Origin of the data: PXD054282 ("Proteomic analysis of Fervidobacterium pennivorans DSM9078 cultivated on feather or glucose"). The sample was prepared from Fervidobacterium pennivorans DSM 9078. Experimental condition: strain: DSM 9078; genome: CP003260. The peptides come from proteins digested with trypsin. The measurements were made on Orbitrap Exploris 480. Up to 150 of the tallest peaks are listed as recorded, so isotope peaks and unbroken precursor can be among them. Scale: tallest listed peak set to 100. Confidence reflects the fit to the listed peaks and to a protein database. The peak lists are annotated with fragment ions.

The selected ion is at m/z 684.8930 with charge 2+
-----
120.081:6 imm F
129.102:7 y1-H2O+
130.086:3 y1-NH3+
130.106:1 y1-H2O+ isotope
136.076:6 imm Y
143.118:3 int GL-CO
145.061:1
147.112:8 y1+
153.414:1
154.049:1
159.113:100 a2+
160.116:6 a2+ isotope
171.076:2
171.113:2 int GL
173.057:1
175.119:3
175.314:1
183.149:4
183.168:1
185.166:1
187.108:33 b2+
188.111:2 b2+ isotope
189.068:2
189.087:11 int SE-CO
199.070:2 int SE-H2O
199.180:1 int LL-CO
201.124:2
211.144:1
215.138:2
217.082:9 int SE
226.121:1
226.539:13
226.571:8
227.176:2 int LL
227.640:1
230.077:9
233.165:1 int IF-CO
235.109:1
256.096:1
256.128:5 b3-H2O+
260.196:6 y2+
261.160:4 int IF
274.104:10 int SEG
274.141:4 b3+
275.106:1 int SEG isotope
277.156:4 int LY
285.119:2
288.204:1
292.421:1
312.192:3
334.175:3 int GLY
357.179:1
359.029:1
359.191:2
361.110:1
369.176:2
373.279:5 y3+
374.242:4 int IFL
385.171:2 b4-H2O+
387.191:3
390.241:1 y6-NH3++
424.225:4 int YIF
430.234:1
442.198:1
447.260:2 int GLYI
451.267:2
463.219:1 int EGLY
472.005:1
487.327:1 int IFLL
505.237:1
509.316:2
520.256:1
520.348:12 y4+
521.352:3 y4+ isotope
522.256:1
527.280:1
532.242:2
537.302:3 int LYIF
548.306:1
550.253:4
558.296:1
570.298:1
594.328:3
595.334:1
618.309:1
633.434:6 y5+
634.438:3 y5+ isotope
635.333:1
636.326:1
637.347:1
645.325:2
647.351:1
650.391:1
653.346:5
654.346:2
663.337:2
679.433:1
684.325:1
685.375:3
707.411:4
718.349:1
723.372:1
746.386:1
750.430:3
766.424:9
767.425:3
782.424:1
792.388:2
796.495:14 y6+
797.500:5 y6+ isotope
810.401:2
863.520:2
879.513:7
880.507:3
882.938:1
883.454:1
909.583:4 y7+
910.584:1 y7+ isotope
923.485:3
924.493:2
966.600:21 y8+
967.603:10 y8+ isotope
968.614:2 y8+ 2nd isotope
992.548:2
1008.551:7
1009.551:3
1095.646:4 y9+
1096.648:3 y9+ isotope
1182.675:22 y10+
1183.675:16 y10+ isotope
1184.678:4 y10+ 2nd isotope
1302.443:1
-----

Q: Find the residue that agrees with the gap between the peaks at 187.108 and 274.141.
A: gap=87.033; residue=serine (S); residue mass=87.032

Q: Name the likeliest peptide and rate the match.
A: SVSEGLYIFLLK - 99%

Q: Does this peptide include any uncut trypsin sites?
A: Missed cleavages: none.

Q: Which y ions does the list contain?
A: y1, y2, y3, y4, y5, y6, y7, y8, y9 and y10.

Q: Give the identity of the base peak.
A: What appears at m/z 159.113 is a2+, namely the first 2 residues (SV), charge 1+, minus CO.